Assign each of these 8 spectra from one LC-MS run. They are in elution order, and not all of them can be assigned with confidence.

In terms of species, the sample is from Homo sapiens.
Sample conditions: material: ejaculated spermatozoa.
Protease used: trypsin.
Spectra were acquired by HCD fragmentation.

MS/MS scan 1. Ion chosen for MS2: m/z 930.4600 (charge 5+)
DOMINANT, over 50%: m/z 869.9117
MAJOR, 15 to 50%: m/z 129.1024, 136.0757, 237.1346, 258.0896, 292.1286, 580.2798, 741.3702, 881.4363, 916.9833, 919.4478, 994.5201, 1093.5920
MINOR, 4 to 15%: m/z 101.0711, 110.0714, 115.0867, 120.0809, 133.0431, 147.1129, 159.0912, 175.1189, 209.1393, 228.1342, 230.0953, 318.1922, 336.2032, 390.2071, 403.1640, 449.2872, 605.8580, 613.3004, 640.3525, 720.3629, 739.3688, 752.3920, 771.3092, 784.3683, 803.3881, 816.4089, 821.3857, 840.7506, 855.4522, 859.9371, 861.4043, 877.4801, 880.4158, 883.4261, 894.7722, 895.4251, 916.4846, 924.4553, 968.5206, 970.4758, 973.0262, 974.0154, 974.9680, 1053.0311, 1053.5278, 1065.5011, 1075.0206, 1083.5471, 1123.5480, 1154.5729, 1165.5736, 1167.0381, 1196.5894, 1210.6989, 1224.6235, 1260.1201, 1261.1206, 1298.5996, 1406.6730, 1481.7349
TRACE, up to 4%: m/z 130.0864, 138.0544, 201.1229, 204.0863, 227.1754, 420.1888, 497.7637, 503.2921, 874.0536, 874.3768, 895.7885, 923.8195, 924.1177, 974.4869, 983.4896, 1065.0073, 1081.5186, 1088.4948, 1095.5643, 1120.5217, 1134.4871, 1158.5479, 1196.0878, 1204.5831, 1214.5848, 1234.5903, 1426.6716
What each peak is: 175.1189: y1, 390.2071: y3, 503.2921: y4, 640.3525: y5, 855.4522: y7, 968.5206: y8, 1083.5471: y9, 1481.7349: y13, 741.3702: y13^2, 821.3857: y14^2, 869.9117: y15^2, 580.2798: y15^3, 919.4478: y16^2, 613.3004: y16^3, 1065.0073: y18^2, 237.1346: b2, 336.2032: b3, 449.2872: b4, 752.3920: b7, 881.4363: b8, 994.5201: b9, 497.7637: b9^2, 1093.5920: b10, 803.3881: b14^2, 859.9371: b15^2, 916.4846: b16^2, 973.0262: b17^2, 1053.0311: b18^2, 1260.1201: b22^2, 894.7722: b23^3, 970.4758: b25^3, 861.4043: y15-NH3^2, 974.9680: y17-NH3^2, 1120.5217: y19-NH3^2, 318.1922: b3-H2O, 209.1393: a2, 201.1229: int(LS), 227.1754: int(LI), 228.1342: int(QV), 230.0953: int(PC[Carbamidomethyl]-CO), 258.0896: int(PC[Carbamidomethyl]), 292.1286: int(QY), 420.1888: int(QQY), 101.0711: immonium Q, 110.0714: immonium H, 133.0431: immonium C(cam), 136.0757: immonium Y, 916.9833: b16^2 isotope, 1053.5278: b18^2 isotope, 1065.5011: y18^2 isotope
Proposed peptide: HVVLSTDEIVPYDHLILC[Carbamidomethyl]TGQQYQVPC[Carbamidomethyl]PTEADISQHLTNR as its M+1 isotope
How sure: 0.90
Species: Homo sapiens

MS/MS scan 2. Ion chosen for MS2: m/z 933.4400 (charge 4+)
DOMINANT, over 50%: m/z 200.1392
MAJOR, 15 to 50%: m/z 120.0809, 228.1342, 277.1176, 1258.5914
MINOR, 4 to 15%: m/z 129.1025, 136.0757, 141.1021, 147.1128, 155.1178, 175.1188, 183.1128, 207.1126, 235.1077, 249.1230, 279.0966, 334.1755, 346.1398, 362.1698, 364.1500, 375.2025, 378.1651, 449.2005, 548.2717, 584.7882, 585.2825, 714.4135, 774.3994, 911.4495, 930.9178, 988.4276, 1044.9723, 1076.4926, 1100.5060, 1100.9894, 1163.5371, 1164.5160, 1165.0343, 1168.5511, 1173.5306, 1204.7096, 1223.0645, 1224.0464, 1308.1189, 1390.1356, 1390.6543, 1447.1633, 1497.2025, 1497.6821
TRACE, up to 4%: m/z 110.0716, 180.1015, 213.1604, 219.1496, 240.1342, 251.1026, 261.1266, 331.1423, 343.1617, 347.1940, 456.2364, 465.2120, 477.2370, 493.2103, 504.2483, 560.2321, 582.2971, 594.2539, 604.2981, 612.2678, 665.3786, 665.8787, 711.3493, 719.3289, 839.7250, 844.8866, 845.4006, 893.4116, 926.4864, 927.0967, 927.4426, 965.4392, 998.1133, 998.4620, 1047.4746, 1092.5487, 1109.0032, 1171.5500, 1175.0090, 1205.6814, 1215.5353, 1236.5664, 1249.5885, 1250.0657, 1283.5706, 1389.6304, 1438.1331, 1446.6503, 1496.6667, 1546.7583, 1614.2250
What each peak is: 147.1128: y1, 347.1940: y3, 604.2981: y5, 774.3994: y7, 911.4495: y8, 456.2364: y8^2, 1168.5511: y11, 584.7882: y11^2, 1283.5706: y12, 1446.6503: y13, 844.8866: y15^2, 930.9178: y17^2, 988.4276: y18^2, 1044.9723: y19^2, 1109.0032: y20^2, 1173.5306: y21^2, 1223.0645: y22^2, 1258.5914: y23^2, 1308.1189: y24^2, 1389.6304: y25^2, 1447.1633: y26^2, 1496.6667: y27^2, 998.1133: y27^3, 228.1342: b2, 375.2025: b3, 504.2483: b4, 129.1025: y1-H2O, 893.4116: y16-H2O^2, 1100.5060: y20-NH3^2, 1164.5160: y21-H2O^2, 1165.0343: y21-NH3^2, 1249.5885: y23-H2O^2, 1250.0657: y23-NH3^2, 1438.1331: y26-H2O^2, 200.1392: a2, 207.1126: int(SF-CO), 235.1077: int(SF), 249.1230: int(FE-CO), 251.1026: int(DY-CO), 277.1176: int(FE), 279.0966: int(DY), 334.1755: int(SFV), 346.1398: int(FES-H2O), 362.1698: int(FVD), 364.1500: int(FES), 378.1651: int(VDY), 449.2005: int(SFVD), 477.2370: int(IFES), 110.0716: immonium H, 120.0809: immonium F, 136.0757: immonium Y, 1390.1356: y25^2 isotope
Proposed peptide: NIFESFVDYVAVEQLDGDNKYDAGEHGLQEAEK as its M+1 isotope
How sure: 0.90
Species: Homo sapiens

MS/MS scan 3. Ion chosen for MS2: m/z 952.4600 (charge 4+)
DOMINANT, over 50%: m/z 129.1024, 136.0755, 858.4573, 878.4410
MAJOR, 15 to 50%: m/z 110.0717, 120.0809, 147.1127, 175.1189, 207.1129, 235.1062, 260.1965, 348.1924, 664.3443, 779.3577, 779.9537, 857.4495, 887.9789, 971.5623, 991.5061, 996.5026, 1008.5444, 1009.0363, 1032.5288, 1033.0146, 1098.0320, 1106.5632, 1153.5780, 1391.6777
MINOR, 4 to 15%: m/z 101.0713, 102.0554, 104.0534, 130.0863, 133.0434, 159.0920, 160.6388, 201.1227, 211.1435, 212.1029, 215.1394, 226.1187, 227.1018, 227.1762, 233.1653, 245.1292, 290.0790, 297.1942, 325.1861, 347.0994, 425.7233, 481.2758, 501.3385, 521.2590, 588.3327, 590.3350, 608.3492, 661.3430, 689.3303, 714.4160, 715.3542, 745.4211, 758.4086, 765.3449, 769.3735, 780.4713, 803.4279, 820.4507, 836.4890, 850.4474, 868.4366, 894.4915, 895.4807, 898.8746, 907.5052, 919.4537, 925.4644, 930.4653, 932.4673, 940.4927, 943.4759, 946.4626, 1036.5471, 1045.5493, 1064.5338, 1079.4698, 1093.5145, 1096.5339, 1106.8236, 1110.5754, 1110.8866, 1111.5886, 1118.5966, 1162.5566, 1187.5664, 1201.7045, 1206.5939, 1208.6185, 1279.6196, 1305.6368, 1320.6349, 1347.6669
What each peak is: 147.1127: y1, 260.1965: y2, 501.3385: y5, 745.4211: y13^2, 887.9789: y16^2, 1032.5288: y18^2, 1098.0320: y19^2, 1162.5566: y20^2, 235.1062: b2, 348.1924: b3, 608.3492: b5, 1206.5939: b10, 1320.6349: b11, 129.1024: y1-H2O, 130.0863: y1-NH3, 1153.5780: y20-H2O^2, 590.3350: b5-H2O, 207.1129: a2, 347.0994: int(C[Carbamidomethyl]EG), 102.0554: immonium E, 104.0534: immonium M, 120.0809: immonium F, 133.0434: immonium C(cam), 136.0755: immonium Y
Proposed peptide: SFIFLKPEDENYQ[Deamidated]MC[Carbamidomethyl]EGIDFEEIIKNDGALLK
How sure: 0.80
Competing matches: SFIFLKPEDEN[Deamidated]YQMC[Carbamidomethyl]EGIDFEEIIKNDGALLK (0.05)
Species: Homo sapiens

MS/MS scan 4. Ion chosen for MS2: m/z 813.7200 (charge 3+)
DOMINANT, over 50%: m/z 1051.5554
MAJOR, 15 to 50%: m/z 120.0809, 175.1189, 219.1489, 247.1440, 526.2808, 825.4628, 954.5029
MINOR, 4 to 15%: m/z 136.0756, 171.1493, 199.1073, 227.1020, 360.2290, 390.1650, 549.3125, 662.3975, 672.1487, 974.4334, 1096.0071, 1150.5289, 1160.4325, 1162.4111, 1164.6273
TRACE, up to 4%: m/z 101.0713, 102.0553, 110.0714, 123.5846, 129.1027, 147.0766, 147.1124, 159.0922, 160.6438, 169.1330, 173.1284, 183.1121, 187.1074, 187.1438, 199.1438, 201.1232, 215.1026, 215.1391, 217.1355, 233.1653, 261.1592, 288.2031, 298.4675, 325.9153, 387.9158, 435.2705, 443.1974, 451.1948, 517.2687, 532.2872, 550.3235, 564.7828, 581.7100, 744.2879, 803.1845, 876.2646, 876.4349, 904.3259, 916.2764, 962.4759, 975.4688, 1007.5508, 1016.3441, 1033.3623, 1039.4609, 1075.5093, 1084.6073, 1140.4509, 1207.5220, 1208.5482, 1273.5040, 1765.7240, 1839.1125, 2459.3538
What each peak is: 175.1189: y1, 288.2031: y2, 435.2705: y3, 549.3125: y4, 662.3975: y5, 825.4628: y6, 954.5029: y7, 1051.5554: y8, 526.2808: y8^2, 532.2872: y4-NH3, 199.1073: int(PE-CO), 227.1020: int(PE), 233.1653: int(FI-CO), 261.1592: int(FI), 390.1650: int(PEY), 102.0553: immonium E, 120.0809: immonium F, 136.0756: immonium Y
Proposed peptide: [Acetyl]-DLIMDNC[Carbamidomethyl]EELIPEYLNFIR
How sure: 0.90
Species: Homo sapiens

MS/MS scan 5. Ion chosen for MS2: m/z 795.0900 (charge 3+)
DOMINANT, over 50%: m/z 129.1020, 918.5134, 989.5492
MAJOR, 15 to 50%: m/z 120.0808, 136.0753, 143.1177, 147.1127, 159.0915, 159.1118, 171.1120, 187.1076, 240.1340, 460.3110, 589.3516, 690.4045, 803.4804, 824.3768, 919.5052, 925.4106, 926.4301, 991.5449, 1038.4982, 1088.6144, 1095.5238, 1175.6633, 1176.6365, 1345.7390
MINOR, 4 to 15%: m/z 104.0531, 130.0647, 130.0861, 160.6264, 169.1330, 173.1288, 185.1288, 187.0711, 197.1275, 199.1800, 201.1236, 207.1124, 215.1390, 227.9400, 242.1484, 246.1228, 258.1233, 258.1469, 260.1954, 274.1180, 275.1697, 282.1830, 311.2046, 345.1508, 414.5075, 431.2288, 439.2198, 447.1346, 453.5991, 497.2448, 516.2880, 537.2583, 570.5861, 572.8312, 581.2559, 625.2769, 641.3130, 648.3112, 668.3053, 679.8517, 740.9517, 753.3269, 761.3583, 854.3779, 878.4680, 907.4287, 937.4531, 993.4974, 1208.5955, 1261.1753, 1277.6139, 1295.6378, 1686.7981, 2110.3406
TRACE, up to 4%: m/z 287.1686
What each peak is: 147.1127: y1, 260.1954: y2, 460.3110: y4, 589.3516: y5, 690.4045: y6, 803.4804: y7, 918.5134: y8, 989.5492: y9, 1088.6144: y10, 1175.6633: y11, 1345.7390: y13, 668.3053: b6, 854.3779: b7, 925.4106: b8, 1038.4982: b9, 1095.5238: b10, 1208.5955: b11, 1295.6378: b12, 648.3112: b12^2, 129.1020: y1-H2O, 130.0861: y1-NH3, 907.4287: b8-H2O, 1277.6139: b12-H2O, 143.1177: int(IG-CO), 159.1118: int(SV-CO), 171.1120: int(IG), 173.1288: int(LS-CO), 185.1288: int(AI), 187.0711: int(AD), 187.1076: int(SV), 197.1275: int(LT-H2O), 201.1236: int(LS), 215.1390: int(LT), 242.1484: int(AIG), 246.1228: int(SW-CO), 258.1233: int(WA), 274.1180: int(SW), 104.0531: immonium M, 136.0753: immonium Y, 159.0915: immonium W
Proposed peptide: MKGYTSWAIGLSVADLTESILK
How sure: 0.99
Species: Homo sapiens

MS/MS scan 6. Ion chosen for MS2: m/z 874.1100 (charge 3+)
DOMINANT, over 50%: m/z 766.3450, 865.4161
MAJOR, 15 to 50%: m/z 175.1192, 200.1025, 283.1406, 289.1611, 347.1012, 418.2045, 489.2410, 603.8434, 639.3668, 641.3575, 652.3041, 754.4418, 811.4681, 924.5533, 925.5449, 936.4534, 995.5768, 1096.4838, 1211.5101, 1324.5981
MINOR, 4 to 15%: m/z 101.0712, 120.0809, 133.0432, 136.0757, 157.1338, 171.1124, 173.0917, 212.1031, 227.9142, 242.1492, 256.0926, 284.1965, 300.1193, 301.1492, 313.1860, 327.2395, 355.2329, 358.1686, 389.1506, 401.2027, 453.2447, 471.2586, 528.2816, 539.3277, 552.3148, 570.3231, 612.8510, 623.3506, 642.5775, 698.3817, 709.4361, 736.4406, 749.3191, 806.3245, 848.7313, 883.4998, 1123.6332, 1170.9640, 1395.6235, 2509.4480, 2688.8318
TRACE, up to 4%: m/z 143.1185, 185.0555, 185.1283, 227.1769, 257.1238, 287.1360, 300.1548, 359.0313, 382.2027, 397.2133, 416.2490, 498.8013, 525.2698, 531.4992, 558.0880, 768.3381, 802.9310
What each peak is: 175.1192: y1, 289.1611: y2, 418.2045: y3, 489.2410: y4, 652.3041: y5, 766.3450: y6, 865.4161: y7, 936.4534: y8, 1096.4838: y9, 1211.5101: y10, 1324.5981: y11, 1395.6235: y12, 171.1124: b2, 284.1965: b3, 355.2329: b4, 570.3231: b6, 641.3575: b7, 754.4418: b8, 811.4681: b9, 924.5533: b10, 995.5768: b11, 1123.6332: b12, 749.3191: y6-NH3, 552.3148: b6-H2O, 623.3506: b7-H2O, 736.4406: b8-H2O, 143.1185: a2, 327.2395: a4, 157.1338: int(IA-CO), 173.0917: int(TA), 185.1283: int(IA), 200.1025: int(QA), 242.1492: int(GIA), 283.1406: int(AQT-H2O), 287.1360: int(ASQ), 300.1548: int(ALD), 301.1492: int(AQT), 313.1860: int(QAL), 347.1012: int(DC[Carbamidomethyl]A), 358.1686: int(ASQA), 389.1506: int(LDC[Carbamidomethyl]), 401.2027: int(TALD), 101.0712: immonium Q, 133.0432: immonium C(cam), 136.0757: immonium Y
Proposed peptide: IGIASQALGIAQTALDC[Carbamidomethyl]AVNYAENR as its M+1 isotope
How sure: 0.90
Species: Homo sapiens

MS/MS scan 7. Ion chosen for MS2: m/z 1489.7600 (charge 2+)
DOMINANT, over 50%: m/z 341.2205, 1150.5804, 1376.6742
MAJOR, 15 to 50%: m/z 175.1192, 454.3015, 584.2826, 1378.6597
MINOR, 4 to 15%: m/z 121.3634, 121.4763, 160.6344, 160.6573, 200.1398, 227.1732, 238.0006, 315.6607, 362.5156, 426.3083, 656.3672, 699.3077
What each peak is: 175.1192: y1, 584.2826: y4, 699.3077: y5, 1150.5804: y9, 1376.6742: y11, 227.1732: b2, 341.2205: b3, 454.3015: b4, 426.3083: a4
Proposed peptide: ILNILDSIDFSQEIPEPLQLDFFDR as its M+1 isotope
How sure: 0.70
Competing matches: ILNILDSIDFSQ[Deamidated]EIPEPLQLDFFDR (0.15)
Species: Homo sapiens

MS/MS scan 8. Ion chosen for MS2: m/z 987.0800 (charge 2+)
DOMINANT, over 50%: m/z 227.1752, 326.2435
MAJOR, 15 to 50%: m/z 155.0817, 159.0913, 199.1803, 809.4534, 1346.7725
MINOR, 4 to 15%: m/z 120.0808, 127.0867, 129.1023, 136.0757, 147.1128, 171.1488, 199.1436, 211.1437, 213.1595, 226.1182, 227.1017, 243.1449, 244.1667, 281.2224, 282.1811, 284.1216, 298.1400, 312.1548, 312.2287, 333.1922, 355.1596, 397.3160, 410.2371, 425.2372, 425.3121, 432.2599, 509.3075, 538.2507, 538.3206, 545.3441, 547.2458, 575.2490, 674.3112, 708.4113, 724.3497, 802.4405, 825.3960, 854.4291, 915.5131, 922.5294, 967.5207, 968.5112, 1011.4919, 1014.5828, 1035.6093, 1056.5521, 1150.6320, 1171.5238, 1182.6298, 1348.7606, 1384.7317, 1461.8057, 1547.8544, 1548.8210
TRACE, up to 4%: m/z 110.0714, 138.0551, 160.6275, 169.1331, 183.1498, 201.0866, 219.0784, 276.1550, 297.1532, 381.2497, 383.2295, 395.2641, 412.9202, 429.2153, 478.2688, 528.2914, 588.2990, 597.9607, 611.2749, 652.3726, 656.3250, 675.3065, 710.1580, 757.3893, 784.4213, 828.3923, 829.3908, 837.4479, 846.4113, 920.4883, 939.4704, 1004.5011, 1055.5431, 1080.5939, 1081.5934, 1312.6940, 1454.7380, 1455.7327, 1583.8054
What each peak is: 147.1128: y1, 333.1922: y2, 432.2599: y3, 545.3441: y4, 708.4113: y5, 809.4534: y6, 1346.7725: y11, 1547.8544: y13, 227.1752: b2, 326.2435: b3, 425.3121: b4, 129.1023: y1-H2O, 509.3075: y8-H2O^2, 199.1803: a2, 397.3160: a4, 171.1488: int(VV-CO), 199.1436: int(VV), 213.1595: int(LV), 312.1548: int(PVD), 312.2287: int(LVV), 425.2372: int(PVDI), 538.3206: int(PVDIL), 136.0757: immonium Y, 159.0913: immonium W
Proposed peptide: ILVVSNPVDILTYIVWK as its M+1 isotope
How sure: 0.85
Competing matches: ILVVSN[Deamidated]PVDILTYIVWK (0.05)
Species: Homo sapiens